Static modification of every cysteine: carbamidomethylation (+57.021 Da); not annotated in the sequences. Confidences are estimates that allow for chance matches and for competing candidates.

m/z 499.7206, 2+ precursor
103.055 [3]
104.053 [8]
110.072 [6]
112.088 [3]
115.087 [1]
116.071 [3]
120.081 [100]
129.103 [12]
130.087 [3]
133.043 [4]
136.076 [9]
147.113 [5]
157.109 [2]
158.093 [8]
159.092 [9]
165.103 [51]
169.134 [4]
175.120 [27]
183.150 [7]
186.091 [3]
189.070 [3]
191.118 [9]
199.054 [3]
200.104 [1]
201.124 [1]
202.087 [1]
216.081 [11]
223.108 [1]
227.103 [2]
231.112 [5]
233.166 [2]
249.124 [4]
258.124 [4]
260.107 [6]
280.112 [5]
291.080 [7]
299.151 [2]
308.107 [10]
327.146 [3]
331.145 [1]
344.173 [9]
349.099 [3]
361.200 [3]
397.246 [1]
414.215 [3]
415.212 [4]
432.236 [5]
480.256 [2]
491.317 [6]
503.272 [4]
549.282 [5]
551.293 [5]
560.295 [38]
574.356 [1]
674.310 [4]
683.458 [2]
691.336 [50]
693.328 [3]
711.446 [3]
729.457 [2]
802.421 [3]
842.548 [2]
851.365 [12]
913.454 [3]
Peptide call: FCMGAAWR (confident, 99%)
Backbone bonds with an ion: 7 of 7
Measured neutral mass: 997.427 Da
Assignments:
imm. M	104.053
imm. R-NH3	112.088
imm. F	120.081
imm. C(cam)	133.043
y1-H2O	157.109
y1-NH3	158.093
imm. W	159.092
y1	175.120
int MG	189.070
int GAA	200.104
int AW	258.124
int MGA	260.107
a2	280.112
b2	308.107
int MGAA	331.145
y2-NH3	344.173
int CMG	349.099
y2	361.200
y3-NH3	415.212
y3	432.236
y4	503.272
y5	560.295
y6-NH3	674.310
y6	691.336
y7	851.365

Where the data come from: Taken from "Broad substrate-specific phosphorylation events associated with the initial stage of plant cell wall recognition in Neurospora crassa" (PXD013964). The sample was prepared from Neurospora crassa. Mycelia lysed, reduced, alkylated, trypsin digested, C18 desalted; 200 µg peptides enriched for phosphopeptides by Fe3+-NTA IMAC; label-free LC-MS/MS on Q Exactive (HF) for global and phospho-proteome. Sample details: strain: FGSC 2489; genotype: wild type; medium: Vogel's salts, pre-grown on 2% sucrose; treatment: D-xylose; dose: 2 mM; time: 2 minute. Proteins were cut into peptides with trypsin.